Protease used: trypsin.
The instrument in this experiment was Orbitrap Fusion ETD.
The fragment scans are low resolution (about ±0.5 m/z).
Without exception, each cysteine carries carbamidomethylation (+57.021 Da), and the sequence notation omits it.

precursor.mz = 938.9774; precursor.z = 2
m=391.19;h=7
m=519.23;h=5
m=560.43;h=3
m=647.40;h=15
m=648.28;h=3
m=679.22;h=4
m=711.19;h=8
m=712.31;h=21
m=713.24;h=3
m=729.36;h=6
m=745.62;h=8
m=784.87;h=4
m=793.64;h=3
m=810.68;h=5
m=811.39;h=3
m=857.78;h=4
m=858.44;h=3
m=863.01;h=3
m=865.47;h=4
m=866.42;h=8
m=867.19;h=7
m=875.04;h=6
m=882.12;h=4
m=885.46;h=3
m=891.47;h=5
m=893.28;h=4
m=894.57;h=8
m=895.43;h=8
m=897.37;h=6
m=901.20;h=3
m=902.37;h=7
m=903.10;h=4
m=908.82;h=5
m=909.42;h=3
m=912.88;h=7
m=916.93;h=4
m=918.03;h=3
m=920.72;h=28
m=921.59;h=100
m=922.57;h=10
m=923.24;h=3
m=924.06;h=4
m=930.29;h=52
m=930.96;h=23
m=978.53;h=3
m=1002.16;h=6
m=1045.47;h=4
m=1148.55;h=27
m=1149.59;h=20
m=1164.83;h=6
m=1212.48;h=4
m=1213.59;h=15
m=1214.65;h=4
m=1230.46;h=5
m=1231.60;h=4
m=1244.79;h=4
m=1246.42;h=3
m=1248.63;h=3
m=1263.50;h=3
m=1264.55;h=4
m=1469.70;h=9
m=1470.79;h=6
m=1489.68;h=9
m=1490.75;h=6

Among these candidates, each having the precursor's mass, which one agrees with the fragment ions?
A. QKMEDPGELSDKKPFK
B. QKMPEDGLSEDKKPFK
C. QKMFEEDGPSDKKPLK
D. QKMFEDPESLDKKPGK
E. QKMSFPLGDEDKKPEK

Choose B, QKMPEDGLSEDKKPFK.

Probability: 99%
Annotated peaks: {"391.19": "y3", "519.23": "y4", "647.40": "y5", "891.47": "y7", "978.53": "y8", "1148.55": "y10", "1489.68": "y13", "875.04": "y15++", "729.36": "b6", "1230.46": "b11", "711.19": "b6-H2O", "712.31": "b6-NH3", "1212.48": "b11-H2O", "1213.59": "b11-NH3", "1469.70": "b13-NH3", "930.29": "parent-H2O++", "930.96": "parent-NH3++", "648.28": "y5 13C", "713.24": "b6-NH3 13C", "1149.59": "y10 13C", "1214.65": "b11-NH3 13C", "1231.60": "b11 13C", "1470.79": "b13-NH3 13C", "1490.75": "y13 13C"}